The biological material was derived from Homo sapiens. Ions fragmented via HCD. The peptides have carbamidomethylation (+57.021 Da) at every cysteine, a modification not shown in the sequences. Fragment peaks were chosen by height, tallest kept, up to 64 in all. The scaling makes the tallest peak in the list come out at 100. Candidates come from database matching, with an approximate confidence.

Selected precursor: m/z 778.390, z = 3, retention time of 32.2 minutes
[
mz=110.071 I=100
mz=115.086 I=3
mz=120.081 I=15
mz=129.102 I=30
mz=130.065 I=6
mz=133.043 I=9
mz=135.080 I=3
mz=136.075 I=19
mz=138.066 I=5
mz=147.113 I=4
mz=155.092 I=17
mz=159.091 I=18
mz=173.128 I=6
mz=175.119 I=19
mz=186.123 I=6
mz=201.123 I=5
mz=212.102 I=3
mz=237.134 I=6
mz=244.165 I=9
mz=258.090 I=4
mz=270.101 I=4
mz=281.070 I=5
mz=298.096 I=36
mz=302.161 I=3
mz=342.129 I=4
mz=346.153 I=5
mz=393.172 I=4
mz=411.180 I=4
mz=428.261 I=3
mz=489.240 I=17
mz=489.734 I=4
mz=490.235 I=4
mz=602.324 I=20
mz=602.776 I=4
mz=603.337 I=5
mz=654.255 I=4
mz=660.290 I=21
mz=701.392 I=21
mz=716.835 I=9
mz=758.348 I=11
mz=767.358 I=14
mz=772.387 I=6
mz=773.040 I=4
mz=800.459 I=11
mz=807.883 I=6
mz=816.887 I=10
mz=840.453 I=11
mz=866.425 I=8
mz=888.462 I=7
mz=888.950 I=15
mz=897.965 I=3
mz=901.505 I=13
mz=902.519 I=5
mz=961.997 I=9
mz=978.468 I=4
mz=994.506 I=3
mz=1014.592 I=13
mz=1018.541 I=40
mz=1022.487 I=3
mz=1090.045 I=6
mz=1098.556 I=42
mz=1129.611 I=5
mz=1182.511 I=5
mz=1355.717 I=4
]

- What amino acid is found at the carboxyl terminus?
  R = arginine.

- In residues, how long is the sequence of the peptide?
  Residue count: 20.

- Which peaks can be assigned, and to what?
  175.12 y1, 489.24 y4, 602.32 y5, 701.39 y6, 800.46 y7, 901.51 y8, 1014.59 y9, 1129.61 y10, 1355.72 y12, 840.45 y15²⁺, 897.97 y16²⁺, 962.00 y17²⁺, 1018.54 y18²⁺, 1098.56 y19²⁺, 298.10 b2, 411.18 b3, 489.73 b8²⁺, 602.78 b10²⁺, 660.29 b11²⁺, 716.84 b12²⁺, 767.36 b13²⁺, 816.89 b14²⁺, 866.43 b15²⁺, 1090.05 y19-NH3²⁺, 393.17 b3-H2O, 758.35 b13-H2O²⁺, 807.88 b14-H2O²⁺, 270.10 a2, 772.39 precursor-H2O³⁺, 173.13 int. TV-CO, 201.12 int. TV, 342.13 int. PED, 110.07 immonium H, 133.04 immonium C(cam), 490.24 b8²⁺ 13C

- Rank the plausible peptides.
  HCLQDRPAPEDLTVVLGQER
Confidence: 0.90